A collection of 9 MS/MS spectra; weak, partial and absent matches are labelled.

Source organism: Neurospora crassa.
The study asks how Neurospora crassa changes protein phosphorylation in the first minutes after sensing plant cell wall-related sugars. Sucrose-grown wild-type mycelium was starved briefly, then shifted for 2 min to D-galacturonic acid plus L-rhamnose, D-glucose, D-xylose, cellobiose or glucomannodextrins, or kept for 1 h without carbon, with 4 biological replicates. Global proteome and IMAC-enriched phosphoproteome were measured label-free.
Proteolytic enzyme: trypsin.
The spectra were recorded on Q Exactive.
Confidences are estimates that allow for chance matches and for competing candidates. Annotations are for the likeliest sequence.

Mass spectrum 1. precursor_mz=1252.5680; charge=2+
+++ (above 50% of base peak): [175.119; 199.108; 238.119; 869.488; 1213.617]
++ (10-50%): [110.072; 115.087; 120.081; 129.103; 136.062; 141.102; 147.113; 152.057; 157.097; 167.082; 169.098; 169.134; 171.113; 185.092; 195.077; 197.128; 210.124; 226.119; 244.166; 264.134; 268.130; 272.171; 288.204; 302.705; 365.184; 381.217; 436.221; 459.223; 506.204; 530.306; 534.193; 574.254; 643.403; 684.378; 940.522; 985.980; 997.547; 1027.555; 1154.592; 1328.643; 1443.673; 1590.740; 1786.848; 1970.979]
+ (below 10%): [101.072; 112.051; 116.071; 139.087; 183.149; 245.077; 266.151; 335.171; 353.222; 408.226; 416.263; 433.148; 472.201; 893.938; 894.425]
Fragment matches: 175.12 = y1, 288.20 = y2, 416.26 = y3, 530.31 = y4, 869.49 = y7, 940.52 = y8, 1027.56 = y9, 1213.62 = y11, 1328.64 = y12, 1443.67 = y13, 1590.74 = y14, 1786.85 = y16, 893.94 = y16++, 985.98 = y18++, 199.11 = b2, 534.19 = b5, 268.13 = b3-H3PO4, 365.18 = b4-H3PO4, 436.22 = b5-H3PO4, 171.11 = a2, 506.20 = a5, 141.10 = internal PA-CO, 157.10 = internal PS-CO, 167.08 = internal PS-H2O, 169.10 = internal PA, 169.13 = internal PV-CO, 185.09 = internal PS, 197.13 = internal PV, 266.15 = internal PAP, 381.22 = internal PSPV, 433.15 = internal PS(ph)PA, 459.22 = internal PVFD, 574.25 = internal PVFDD, 101.07 = imm. Q, 120.08 = imm. F
Shortlist:
  TPS(ph)PAPSPVFDDGESAPELNQLR (very high, 98%)

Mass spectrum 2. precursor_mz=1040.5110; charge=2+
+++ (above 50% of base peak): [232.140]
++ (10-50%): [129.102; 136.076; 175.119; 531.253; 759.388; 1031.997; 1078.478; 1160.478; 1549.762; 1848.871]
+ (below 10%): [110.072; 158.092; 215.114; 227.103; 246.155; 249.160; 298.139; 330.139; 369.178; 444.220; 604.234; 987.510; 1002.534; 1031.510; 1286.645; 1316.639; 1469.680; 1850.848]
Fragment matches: 175.12 = y1, 232.14 = y2, 444.22 = y4, 531.25 = y5, 1078.48 = y10, 759.39 = y14++, 1002.53 = b9, 1549.76 = b14, 1848.87 = b17, 158.09 = y1-NH3, 215.11 = y2-NH3, 330.14 = y3-NH3, 249.16 = a2, 1031.51 = p-H2O++, 1032.00 = p-NH3++, 136.08 = imm. Y
Shortlist:
  YLGNDALVRPGTYESPDGR (high, 90%)

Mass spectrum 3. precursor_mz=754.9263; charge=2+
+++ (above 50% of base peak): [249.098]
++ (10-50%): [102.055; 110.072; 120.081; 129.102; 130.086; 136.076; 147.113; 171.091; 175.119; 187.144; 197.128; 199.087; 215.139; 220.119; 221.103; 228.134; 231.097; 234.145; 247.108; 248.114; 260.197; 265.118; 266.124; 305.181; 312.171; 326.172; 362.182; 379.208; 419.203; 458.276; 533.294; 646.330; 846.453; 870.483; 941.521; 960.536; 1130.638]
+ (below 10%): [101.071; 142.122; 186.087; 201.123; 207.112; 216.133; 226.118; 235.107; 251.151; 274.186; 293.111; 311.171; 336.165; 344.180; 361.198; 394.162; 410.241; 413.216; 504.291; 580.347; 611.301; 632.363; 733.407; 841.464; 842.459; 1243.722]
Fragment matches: 147.11 = y1, 234.15 = y2, 305.18 = y3, 533.29 = y5, 632.36 = y6, 733.41 = y7, 960.54 = y9, 1130.64 = y11, 1243.72 = y12, 266.12 = b2, 379.21 = b3, 129.10 = y1-H2O, 130.09 = y1-NH3, 216.13 = y2-H2O, 248.11 = b2-H2O, 249.10 = b2-NH3, 361.20 = b3-H2O, 362.18 = b3-NH3, 419.20 = b4-NH3, 646.33 = b6-NH3, 101.07 = a1, 187.14 = internal LT-CO, 197.13 = internal LT-H2O, 201.12 = internal TV, 215.14 = internal LT, 228.13 = internal IN, 251.15 = internal HL, 110.07 = imm. H
Shortlist:
  QHLGINLTVIDASK (very high, 99%)

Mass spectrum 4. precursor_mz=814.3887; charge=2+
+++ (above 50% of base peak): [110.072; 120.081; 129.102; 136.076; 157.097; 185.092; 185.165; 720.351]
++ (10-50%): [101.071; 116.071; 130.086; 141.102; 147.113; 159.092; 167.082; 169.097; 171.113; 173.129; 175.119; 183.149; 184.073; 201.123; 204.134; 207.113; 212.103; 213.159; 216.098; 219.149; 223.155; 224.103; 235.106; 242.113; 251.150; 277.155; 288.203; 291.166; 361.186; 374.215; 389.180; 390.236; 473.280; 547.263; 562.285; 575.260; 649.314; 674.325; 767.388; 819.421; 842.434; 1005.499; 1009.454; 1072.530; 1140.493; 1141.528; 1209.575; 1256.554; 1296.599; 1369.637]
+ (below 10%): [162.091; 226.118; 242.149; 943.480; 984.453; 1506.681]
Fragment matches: 147.11 = y1, 204.13 = y2, 291.17 = y3, 390.24 = y4, 562.29 = y6, 649.31 = y7, 720.35 = y8, 819.42 = y9, 1005.50 = y10, 1209.58 = y12, 235.11 = b2, 129.10 = y1-H2O, 130.09 = y1-NH3, 207.11 = a2, 216.10 = internal ASG, 224.10 = internal PSG-H2O, 242.11 = internal PSG, 389.18 = internal PSGF, 575.26 = internal PSGFW, 674.33 = internal PSGFWV, 120.08 = imm. F, 159.09 = imm. W
Shortlist:
  FSPSGFWVASGDVSGK (very high, 99%)

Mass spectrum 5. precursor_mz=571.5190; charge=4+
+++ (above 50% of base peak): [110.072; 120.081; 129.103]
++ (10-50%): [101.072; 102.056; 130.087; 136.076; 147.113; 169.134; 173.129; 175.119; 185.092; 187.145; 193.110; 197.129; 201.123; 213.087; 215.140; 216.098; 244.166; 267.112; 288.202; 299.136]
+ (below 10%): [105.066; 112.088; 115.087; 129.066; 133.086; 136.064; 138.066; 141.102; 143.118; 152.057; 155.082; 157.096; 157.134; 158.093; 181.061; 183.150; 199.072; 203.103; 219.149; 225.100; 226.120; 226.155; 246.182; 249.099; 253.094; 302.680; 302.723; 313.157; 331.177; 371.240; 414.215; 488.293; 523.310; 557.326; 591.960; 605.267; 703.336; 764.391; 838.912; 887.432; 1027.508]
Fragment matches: 175.12 = y1, 488.29 = y4, 838.91 = y15++, 887.43 = y16++, 591.96 = y16+++, 216.10 = b2, 158.09 = y1-NH3, 199.07 = b2-NH3, 299.14 = b3-H3PO4, 605.27 = internal PPSGEH, 101.07 = imm. Q, 102.06 = imm. E, 110.07 = imm. H, 112.09 = imm. R-NH3
Shortlist:
  SQT(ph)IPPSGEHHEQTSVANKR (moderate, 80%)

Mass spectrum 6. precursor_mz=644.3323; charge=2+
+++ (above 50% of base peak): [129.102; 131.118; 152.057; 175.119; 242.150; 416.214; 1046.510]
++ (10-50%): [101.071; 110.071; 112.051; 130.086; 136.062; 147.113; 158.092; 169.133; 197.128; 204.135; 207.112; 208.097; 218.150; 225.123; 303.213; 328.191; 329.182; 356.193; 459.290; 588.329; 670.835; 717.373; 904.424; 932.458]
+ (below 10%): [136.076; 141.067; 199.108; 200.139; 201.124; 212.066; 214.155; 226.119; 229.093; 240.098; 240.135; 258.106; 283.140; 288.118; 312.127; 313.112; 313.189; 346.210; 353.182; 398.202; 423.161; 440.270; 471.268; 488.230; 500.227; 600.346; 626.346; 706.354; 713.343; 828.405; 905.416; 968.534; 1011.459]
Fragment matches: 147.11 = y1, 218.15 = y2, 346.21 = y3, 459.29 = y4, 588.33 = y5, 717.37 = y6, 932.46 = y8, 1046.51 = y9, 242.15 = b2, 356.19 = b3, 129.10 = y1-H2O, 130.09 = y1-NH3, 200.14 = y2-H2O, 201.12 = y2-NH3, 329.18 = y3-NH3, 828.41 = y7-NH3, 225.12 = b2-NH3, 214.16 = a2, 313.19 = internal LQA, 101.07 = imm. Q
Shortlist:
  LQNSQEELQAK (very high, 99%)

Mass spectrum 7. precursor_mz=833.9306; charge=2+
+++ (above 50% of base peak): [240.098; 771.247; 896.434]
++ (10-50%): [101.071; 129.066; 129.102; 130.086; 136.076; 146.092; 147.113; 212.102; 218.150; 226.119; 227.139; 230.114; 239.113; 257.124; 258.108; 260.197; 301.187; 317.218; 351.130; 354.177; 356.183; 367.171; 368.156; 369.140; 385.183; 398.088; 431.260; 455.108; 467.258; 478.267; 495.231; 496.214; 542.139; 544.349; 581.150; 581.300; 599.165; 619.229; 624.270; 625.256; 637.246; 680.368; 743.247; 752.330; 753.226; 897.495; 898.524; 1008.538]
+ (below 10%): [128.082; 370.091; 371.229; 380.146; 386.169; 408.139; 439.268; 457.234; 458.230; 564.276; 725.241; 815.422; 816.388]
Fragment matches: 147.11 = y1, 218.15 = y2, 317.22 = y3, 431.26 = y4, 544.35 = y5, 257.12 = b2, 385.18 = b3, 129.10 = y1-H2O, 130.09 = y1-NH3, 1008.54 = y9-NH3, 239.11 = b2-H2O, 240.10 = b2-NH3, 367.17 = b3-H2O, 368.16 = b3-NH3, 495.23 = b4-H2O, 496.21 = b4-NH3, 624.27 = b5-H2O, 625.26 = b5-NH3, 752.33 = b6-H2O, 101.07 = a1, 354.18 = internal QPQ, 386.17 = internal QQE, 467.26 = internal PQQL, 581.30 = internal PQQLN, 680.37 = internal PQQLNV
Shortlist:
  QQQQEQPQQLNVAK (very high, 99%)

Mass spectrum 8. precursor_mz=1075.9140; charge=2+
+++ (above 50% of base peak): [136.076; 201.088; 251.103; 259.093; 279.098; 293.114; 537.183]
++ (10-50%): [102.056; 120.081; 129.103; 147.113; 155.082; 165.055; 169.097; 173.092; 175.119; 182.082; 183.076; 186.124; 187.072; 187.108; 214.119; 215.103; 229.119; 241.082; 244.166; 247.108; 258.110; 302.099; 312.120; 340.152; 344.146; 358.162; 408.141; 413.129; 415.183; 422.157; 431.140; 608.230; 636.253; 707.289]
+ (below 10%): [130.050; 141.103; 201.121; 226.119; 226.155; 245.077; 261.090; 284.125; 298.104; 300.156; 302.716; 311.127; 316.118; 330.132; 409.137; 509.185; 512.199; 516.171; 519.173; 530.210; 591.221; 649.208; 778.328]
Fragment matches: 182.08 = y1, 311.13 = y2, 279.10 = b2, 408.14 = b3, 537.18 = b4, 636.25 = b5, 707.29 = b6, 778.33 = b7, 293.11 = y2-H2O, 261.09 = b2-H2O, 519.17 = b4-H2O, 251.10 = a2, 258.11 = internal AAD, 300.16 = internal EVA, 302.10 = internal GED, 312.12 = internal EAE-H2O, 330.13 = internal EAE, 340.15 = internal EEV-H2O, 344.15 = internal EDV, 358.16 = internal EEV, 415.18 = internal DVEA, 422.16 = internal YEE, 431.14 = internal EGED, 102.06 = imm. E, 136.08 = imm. Y
Shortlist:
  DYEEVAADSMEGEDVEAEY (high, 90%)

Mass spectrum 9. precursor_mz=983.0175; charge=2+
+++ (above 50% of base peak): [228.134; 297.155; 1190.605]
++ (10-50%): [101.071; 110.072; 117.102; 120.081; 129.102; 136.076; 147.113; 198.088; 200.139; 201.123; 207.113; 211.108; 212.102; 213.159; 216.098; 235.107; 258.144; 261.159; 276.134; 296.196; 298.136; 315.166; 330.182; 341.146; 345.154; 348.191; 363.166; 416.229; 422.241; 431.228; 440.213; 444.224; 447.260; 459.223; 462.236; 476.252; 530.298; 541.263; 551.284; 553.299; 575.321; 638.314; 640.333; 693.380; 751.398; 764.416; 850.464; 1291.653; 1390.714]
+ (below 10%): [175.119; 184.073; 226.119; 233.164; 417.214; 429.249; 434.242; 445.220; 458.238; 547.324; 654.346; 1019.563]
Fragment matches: 147.11 = y1, 422.24 = y3, 551.28 = y4, 638.31 = y5, 751.40 = y6, 850.46 = y7, 1190.61 = y10, 1291.65 = y11, 1390.71 = y12, 228.13 = b2, 315.17 = b3, 462.24 = b4, 575.32 = b5, 129.10 = y1-H2O, 258.14 = y2-NH3, 211.11 = b2-NH3, 297.16 = b3-H2O, 298.14 = b3-NH3, 444.22 = b4-H2O, 200.14 = a2, 434.24 = a4, 547.32 = a5, 198.09 = internal QS-H2O, 201.12 = internal VT, 207.11 = internal SF-CO, 212.10 = internal PN, 213.16 = internal IV, 216.10 = internal QS, 233.16 = internal FI-CO, 235.11 = internal SF, 261.16 = internal FI, 276.13 = internal FQ, 330.18 = internal SFI-H2O, 341.15 = internal PNE, 345.15 = internal QSF-H2O, 348.19 = internal SFI, 363.17 = internal QSF, 440.21 = internal PNEV, 447.26 = internal SFIV, 476.25 = internal QSFI, 553.30 = internal PNEVL, 640.33 = internal PNEVLS, 101.07 = imm. Q, 120.08 = imm. F
Shortlist:
  VQSFIVTPNEVLSEFQK (very high, 99%)